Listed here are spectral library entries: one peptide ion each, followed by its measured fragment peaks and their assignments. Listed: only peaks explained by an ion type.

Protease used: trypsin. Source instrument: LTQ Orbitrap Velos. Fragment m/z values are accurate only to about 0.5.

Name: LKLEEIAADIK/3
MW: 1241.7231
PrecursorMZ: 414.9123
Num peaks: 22
129.06 6 y1-H2O
242.22 9 b2
259.22 20 y5²⁺
260.19 35 y2
315.62 10 y6²⁺
363.83 30 b6²⁺
375.29 12 y3
390.39 9 b7-H2O²⁺
399.38 27 b7²⁺
446.28 49 y4
447.27 10 y4 M+1
483.42 8 b9-H2O²⁺
492.42 33 b9²⁺
501.45 11 y9²⁺
517.33 100 y5
518.32 23 y5 M+1
565.54 8 y10²⁺
613.38 38 b5
614.40 11 b5 M+1
630.41 9 y6
726.47 21 b6
727.43 7 b6 M+1
Conf.: 99%

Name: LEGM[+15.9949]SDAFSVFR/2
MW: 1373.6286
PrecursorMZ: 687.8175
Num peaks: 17
243.13 20 b2
322.24 46 y2
421.37 24 y3
447.30 23 b4
508.40 94 y4
509.37 21 y4 M+1
566.92 63 y10²⁺
631.52 30 y11²⁺
655.58 100 y5
726.50 46 y6
841.55 41 y7
842.62 20 y7 M+1
867.43 27 b8
928.54 93 y8
929.56 49 y8 M+1
1132.54 100 y10
1133.54 52 y10 M+1
Conf.: 99%

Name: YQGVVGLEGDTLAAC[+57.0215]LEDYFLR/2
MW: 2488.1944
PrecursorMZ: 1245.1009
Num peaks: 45
435.31 12 y3
547.31 9 b5
598.34 22 y4
599.34 10 y4 M+1
713.42 22 y5
714.45 9 y5 M+1
717.44 8 b7
828.47 10 b8-H2O
842.52 27 y6
843.39 14 y6 M+1
846.49 15 b8
847.51 8 b8 M+1
955.52 26 y7
956.54 10 y7 M+1
1018.49 14 b10
1021.85 8 y18²⁺
1090.60 11 y20-H2O²⁺
1099.71 11 y20²⁺
1115.50 61 y8
1116.51 31 y8 M+1
1186.54 100 y9
1187.57 59 y9 M+1
1204.72 7 a12
1232.54 9 b12
1257.59 71 y10
1258.66 47 y10 M+1
1303.72 19 b13
1304.80 11 b13 M+1
1370.68 19 y11
1371.67 17 y11 M+1
1374.69 18 b14
1375.77 10 b14 M+1
1471.65 30 y12
1472.79 22 y12 M+1
1534.67 8 b15
1586.88 11 y13
1587.73 9 y13 M+1
1626.77 8 y14-NH3
1643.73 61 y14
1644.78 42 y14 M+1
1772.81 32 y15
1773.87 37 y15 M+1
1776.88 8 b17
1943.02 42 y17
1943.90 48 y17 M+1
Conf.: 99%

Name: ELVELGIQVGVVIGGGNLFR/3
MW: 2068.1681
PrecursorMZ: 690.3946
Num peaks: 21
322.28 18 y2
417.29 18 y3-H2O or y8²⁺
549.35 11 y4
569.27 16 b11²⁺
619.17 52 b12²⁺
641.56 10 b6
658.42 13 y13²⁺
663.43 54 y6
664.44 23 y6 M+1
675.55 47 b13²⁺
720.35 100 y7
721.34 19 y7 M+1
743.60 17 y15²⁺
800.39 20 y16²⁺
833.50 33 y8
834.45 12 y8 M+1
874.79 24 b18²⁺
882.39 11 b8
981.64 9 b9
1137.52 13 b11
1236.73 13 b12
Conf.: 99%

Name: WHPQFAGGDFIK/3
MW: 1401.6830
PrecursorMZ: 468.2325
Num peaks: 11
318.69 10 y6²⁺
354.27 16 y7²⁺
384.32 100 b6²⁺
412.76 13 b7²⁺
540.45 8 y10²⁺
561.41 6 y5-H2O
579.42 14 y5
636.36 94 y6
637.38 15 y6 M+1
696.38 12 b5
707.40 13 y7
Conf.: 98%